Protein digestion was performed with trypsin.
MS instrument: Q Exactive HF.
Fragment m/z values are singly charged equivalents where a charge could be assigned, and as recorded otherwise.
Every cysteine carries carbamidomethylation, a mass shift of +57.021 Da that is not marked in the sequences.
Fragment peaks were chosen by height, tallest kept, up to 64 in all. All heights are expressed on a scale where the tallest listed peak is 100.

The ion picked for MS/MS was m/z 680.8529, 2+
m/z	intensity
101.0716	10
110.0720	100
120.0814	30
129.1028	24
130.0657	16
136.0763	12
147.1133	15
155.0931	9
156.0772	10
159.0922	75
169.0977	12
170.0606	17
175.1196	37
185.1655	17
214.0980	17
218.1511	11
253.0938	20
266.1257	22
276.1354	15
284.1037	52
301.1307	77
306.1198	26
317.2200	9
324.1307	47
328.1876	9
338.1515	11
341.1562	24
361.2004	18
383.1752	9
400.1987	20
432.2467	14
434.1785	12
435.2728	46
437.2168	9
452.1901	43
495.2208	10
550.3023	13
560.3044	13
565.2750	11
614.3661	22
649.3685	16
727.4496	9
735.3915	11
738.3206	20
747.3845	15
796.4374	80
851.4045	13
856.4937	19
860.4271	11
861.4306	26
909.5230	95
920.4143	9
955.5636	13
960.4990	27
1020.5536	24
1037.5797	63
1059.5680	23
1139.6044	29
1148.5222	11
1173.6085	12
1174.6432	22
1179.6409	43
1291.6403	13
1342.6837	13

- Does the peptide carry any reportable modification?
  No reportable modification.

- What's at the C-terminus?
  Arginine (R)

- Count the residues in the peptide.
  11 residues.

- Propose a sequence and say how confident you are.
  #1 ADHQIFVDLFR, probability 99%

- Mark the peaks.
  101.0716 = immonium Q | 110.0720 = immonium H | 120.0814 = immonium F | 175.1196 = y(1) | 253.0938 = int(DH) | 266.1257 = int(HQ) | 306.1198 = b(3)-H2O | 324.1307 = b(3) | 328.1876 = int(VDL) | 434.1785 = b(4)-H2O | 435.2728 = y(3) | 452.1901 = b(4) | 550.3023 = y(4) | 565.2750 = b(5) | 649.3685 = y(5) | 796.4374 = y(6) | 909.5230 = y(7) | 1020.5536 = y(8)-NH3 | 1037.5797 = y(8) | 1174.6432 = y(9)

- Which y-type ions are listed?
  y1, y3, y4, y5, y6, y7, y8 and y9.

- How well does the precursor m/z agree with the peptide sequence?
  Theoretical m/z 680.8540; mass error -1.7 ppm.